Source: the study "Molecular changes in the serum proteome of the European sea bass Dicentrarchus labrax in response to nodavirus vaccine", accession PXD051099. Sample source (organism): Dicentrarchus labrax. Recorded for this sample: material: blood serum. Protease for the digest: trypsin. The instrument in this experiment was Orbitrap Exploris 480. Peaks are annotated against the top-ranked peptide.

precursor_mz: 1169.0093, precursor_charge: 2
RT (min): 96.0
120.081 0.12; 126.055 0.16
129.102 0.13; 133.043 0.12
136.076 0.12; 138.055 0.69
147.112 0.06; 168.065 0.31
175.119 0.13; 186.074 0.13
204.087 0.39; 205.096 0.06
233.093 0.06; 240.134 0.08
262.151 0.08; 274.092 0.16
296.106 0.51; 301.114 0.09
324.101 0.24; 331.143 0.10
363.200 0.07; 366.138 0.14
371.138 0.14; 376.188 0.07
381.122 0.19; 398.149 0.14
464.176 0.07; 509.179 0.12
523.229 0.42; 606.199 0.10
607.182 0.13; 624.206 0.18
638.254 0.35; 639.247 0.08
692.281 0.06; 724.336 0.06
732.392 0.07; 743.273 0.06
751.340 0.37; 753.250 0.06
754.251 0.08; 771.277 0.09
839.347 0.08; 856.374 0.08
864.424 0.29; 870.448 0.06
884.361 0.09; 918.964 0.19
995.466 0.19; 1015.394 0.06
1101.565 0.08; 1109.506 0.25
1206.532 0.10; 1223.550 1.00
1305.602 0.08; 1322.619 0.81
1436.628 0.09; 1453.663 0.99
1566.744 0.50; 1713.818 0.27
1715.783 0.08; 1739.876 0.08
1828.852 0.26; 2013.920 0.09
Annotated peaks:
ion	m/z
y1	175.119
y2	262.151
y3	363.200
y4	523.229
y5	638.254
y6	751.340
y7	864.424
y8	995.466
y9	1109.506
y10	1223.550
y11	1322.619
y12	1453.663
y13	1566.744
y14	1713.818
y15	1828.852
y17	2013.920
b2	324.101
b3	381.122
b4	509.179
b5	624.206
b6	771.277
b7	884.361
b8	1015.394
y10-NH3	1206.532
y11-NH3	1305.602
y12-NH3	1436.628
b5-H2O	606.199
b5-NH3	607.182
b6-NH3	754.251
a1	133.043
a2	296.106
internal GQD	301.114
internal DFL	376.188
internal YGQD	464.176
immonium F	120.081
immonium Y	136.076
Proposed peptide: C(cam)YGQDFLMVNNMLLDC(cam)TSR, confident, 99%
Elemental formula: C97H153N27O32S4 | Theoretical neutral mass: 2336.0058 Da | Cleavages seen: 17 of 18 | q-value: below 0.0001 | Protein match: Uncharacterized protein (A0A8P4G9E3) | Order not fixed by the main ion series: C1-Y2